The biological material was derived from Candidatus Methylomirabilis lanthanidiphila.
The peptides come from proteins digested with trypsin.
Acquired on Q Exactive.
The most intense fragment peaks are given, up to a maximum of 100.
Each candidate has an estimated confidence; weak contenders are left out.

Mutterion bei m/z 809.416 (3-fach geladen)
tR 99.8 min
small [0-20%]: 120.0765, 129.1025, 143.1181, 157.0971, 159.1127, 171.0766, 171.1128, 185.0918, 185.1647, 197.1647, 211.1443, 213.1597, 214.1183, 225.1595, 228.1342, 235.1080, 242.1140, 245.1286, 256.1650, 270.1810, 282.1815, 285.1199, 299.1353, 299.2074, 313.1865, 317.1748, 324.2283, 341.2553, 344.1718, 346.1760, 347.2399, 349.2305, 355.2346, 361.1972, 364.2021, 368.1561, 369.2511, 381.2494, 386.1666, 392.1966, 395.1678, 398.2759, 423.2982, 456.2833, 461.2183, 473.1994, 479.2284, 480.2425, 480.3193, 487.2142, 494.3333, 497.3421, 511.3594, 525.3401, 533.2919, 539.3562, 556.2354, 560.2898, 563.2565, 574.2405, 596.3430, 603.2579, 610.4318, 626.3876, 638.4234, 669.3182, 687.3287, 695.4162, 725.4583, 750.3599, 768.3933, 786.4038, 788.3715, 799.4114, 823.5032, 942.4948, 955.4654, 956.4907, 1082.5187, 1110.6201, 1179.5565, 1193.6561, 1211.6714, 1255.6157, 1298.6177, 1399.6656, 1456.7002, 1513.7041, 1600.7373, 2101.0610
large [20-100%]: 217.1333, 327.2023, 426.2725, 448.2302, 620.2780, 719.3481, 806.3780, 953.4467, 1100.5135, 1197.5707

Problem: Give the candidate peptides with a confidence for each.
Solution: GLVGVVLSTSGGTTPFFSVGDSWR (99%)

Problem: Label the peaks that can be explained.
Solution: 1197.57 y10 | 620.28 y5 | 806.38 y7 | 953.45 y8 | 448.23 y3 | 217.13 internal PF-CO | 1100.51 y9 | 719.35 y6 | 426.27 b5 | 327.20 b4 | 245.13 internal PF | 398.28 a5 | 143.12 a2 | 525.34 b6 | 171.11 b2 | 256.17 internal VGV | 563.26 y4 | 299.21 a4 | 270.18 b3 | 638.42 b7 | 497.34 a6 | 392.20 internal PFF | 1513.70 y14 | 1179.56 y10-H2O | 157.10 internal VG | 479.23 internal PFFS | 369.25 internal LVGV | 1298.62 y11 | 361.20 y2 | 788.37 y7-H2O | 213.16 internal LV | 185.16 internal LV-CO | 129.10 internal VG-CO | 1600.74 y15 | 1399.67 y12 | 610.43 a7 | 725.46 b8 | 1211.67 b14-H2O | 355.23 internal VGVV | 344.17 y2-NH3 | 1110.62 b13-H2O | 235.11 internal FS | 603.26 y5-NH3 | 346.18 internal TPF